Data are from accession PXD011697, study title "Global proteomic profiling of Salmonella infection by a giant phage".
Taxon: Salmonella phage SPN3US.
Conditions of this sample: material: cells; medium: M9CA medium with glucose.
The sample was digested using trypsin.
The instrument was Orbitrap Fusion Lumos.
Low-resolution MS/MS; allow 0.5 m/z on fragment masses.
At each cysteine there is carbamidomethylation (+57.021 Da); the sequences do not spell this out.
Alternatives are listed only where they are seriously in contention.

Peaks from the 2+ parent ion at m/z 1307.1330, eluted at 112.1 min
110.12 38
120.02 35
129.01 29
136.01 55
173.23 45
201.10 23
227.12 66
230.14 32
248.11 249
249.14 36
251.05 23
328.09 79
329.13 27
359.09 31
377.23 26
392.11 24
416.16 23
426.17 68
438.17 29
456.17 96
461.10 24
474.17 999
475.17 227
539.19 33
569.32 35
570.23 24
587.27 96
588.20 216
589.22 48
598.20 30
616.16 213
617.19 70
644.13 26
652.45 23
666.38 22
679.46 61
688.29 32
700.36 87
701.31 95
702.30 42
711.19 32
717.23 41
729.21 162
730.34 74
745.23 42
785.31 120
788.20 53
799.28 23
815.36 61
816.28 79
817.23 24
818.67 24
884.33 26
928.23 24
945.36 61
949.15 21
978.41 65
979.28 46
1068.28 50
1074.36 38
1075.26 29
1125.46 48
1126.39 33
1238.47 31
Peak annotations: {"248.11": "y2 +TK", "377.23": "y3 +E", "474.17": "y4 +P", "587.27": "y5 +L", "700.36": "y6 +L", "815.36": "y7 +D", "978.41": "y8 +Y", "1125.46": "y9 +F", "1238.47": "y10 +L", "201.10": "b2 +SL", "616.16": "b5 +YDH", "729.21": "b6 +L", "816.28": "b7 +S", "945.36": "b8 +E", "1074.36": "b9 +E", "129.01": "y1-H2O", "230.14": "y2-H2O", "359.09": "y3-H2O", "456.17": "y4-H2O", "569.32": "y5-H2O", "461.10": "b4-H2O", "598.20": "b5-H2O", "711.19": "b6-H2O", "588.20": "a5", "701.31": "a6", "110.12": "imm. H", "120.02": "imm. F", "136.01": "imm. Y", "475.17": "y4 isotope", "617.19": "b5 isotope", "730.34": "b6 isotope", "817.23": "b7 isotope", "979.28": "y8 isotope", "1075.26": "b9 isotope", "1126.39": "y9 isotope"}
Rank 1: SLYDHLSEEETALFYDLLPETK (99%)
PTMs: none | Elemental formula: C119H177N25O41 | Error: -0.7 ppm | Bonds covered: 15 of 21 | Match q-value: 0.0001